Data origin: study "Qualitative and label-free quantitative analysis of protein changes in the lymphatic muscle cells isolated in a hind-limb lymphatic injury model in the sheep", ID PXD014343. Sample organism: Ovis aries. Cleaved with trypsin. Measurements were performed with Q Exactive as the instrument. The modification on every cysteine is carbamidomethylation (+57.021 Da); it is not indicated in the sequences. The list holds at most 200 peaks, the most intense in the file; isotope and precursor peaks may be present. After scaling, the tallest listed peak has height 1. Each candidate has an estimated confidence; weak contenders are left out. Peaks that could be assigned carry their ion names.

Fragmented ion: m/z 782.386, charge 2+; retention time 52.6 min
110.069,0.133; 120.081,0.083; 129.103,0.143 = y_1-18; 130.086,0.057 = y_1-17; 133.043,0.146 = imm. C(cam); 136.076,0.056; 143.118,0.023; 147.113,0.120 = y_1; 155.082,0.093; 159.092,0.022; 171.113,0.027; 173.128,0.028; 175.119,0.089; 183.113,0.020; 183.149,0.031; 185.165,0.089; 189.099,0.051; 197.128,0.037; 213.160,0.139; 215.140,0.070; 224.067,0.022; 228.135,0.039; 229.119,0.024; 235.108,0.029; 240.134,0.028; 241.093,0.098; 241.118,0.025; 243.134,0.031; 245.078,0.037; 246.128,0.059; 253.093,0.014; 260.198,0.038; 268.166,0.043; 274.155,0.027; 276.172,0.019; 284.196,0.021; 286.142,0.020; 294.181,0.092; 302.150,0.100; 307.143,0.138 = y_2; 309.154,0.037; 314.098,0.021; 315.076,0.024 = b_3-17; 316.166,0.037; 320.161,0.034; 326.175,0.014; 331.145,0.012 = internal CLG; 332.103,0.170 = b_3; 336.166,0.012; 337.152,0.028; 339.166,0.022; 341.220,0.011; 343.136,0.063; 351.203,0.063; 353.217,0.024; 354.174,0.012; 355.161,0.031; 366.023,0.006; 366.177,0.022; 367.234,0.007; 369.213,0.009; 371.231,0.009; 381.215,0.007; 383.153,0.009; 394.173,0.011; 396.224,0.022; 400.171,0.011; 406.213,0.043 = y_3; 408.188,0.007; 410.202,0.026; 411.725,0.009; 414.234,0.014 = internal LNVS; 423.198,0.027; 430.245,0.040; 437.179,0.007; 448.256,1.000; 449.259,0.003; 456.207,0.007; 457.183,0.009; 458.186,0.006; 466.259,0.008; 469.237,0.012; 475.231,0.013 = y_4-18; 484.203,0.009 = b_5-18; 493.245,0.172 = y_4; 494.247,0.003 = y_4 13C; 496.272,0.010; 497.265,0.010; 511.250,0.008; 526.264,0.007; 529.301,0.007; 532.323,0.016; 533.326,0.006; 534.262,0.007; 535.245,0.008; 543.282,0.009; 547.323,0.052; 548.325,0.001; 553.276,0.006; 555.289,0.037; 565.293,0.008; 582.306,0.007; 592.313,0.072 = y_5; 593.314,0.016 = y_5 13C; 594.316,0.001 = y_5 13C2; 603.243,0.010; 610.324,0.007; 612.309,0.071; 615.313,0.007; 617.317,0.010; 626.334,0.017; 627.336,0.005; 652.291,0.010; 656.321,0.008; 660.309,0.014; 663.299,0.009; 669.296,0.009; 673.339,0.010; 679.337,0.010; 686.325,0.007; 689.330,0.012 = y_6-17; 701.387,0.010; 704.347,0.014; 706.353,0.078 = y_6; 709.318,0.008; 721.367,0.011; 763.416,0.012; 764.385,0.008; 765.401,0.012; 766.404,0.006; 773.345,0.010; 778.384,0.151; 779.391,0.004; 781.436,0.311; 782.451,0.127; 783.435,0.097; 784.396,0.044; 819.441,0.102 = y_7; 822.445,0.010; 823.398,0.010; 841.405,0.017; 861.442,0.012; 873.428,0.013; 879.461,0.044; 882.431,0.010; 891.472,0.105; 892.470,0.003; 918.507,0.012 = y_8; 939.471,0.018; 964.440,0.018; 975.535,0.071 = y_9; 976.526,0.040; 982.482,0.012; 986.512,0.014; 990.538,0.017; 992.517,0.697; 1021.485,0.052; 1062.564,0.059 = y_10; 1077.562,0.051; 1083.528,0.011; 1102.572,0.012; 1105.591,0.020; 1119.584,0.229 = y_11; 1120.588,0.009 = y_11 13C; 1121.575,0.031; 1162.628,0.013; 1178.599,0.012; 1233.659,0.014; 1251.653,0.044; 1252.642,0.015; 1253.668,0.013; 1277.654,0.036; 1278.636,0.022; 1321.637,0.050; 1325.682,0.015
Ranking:
  GNCLGSGVLNVSVCK, secure
Modifications: only the fixed ones; Elemental formula: C63H110N20O22S2; Cleavages seen: 12 of 14; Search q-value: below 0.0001; Stretches of unproven order: G1-C3